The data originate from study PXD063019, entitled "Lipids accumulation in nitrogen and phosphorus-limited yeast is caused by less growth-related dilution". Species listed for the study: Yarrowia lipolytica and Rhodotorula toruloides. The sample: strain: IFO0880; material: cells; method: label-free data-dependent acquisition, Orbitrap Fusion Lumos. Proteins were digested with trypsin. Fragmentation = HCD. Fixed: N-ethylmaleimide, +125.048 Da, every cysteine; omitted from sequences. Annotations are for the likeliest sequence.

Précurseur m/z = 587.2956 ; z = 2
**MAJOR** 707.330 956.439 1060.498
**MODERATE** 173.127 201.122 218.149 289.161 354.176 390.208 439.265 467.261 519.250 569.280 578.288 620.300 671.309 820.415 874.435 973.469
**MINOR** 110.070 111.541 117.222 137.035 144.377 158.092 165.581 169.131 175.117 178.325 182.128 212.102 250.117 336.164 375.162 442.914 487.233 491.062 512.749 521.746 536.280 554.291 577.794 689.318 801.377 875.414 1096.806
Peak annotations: 175.117 -> y1 +R; 289.161 -> y3 +GG; 390.208 -> y4 +T; 519.250 -> y5 +E; 620.300 -> y6 +T; 707.330 -> y7 +S; 820.415 -> y8 +I; 973.469 -> y9 +H(ox); 487.233 -> y9^2; 1060.498 -> y10 +S; 201.122 -> b2 +LS; 354.176 -> b3 +H(ox); 467.261 -> b4 +I; 554.291 -> b5 +S; 158.092 -> y1-NH3; 689.318 -> y7-H2O; 956.439 -> y9-NH3; 521.746 -> y10-H2O^2; 336.164 -> b3-H2O; 536.280 -> b5-H2O; 173.127 -> a2; 439.265 -> a4; 578.288 -> precursor-H2O^2; 110.070 -> imm(H)
Proposed peptides:
1. LSH(ox)ISTETGGR [90%]
Calculated monoisotopic mass: 1172.5786 Da | Precursor error: -1.6 ppm | Matched intensity: 79% | Order not shown by the fragments: none